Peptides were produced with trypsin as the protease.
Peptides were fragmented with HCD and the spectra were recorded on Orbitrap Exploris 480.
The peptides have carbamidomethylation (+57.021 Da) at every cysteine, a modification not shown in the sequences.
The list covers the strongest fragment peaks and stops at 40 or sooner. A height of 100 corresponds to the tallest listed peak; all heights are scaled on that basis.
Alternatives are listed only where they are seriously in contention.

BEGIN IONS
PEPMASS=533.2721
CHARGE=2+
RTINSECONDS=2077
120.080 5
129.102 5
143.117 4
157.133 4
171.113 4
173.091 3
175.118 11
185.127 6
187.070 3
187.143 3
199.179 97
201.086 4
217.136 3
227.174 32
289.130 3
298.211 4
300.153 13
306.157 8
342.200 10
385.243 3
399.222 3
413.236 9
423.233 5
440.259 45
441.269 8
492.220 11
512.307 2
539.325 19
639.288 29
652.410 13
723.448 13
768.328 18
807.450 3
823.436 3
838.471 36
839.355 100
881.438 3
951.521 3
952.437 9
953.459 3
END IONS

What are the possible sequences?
{"LIAEFGEMR": "confident"}

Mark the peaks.
839.355 y7, 199.179 a2, 227.174 b2, 639.288 y5, 768.328 y6, 175.118 y1, 492.220 y4, 952.437 y8, 306.157 y2, 185.127 internal IA, 120.080 imm F, 157.133 internal IA-28, 298.211 b3, 201.086 internal AE, 173.091 internal AE-28, 289.130 y2-17, 187.070 internal GE

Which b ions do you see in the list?
b2 and b3.

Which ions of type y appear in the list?
y1, y2, y4, y5, y6, y7 and y8.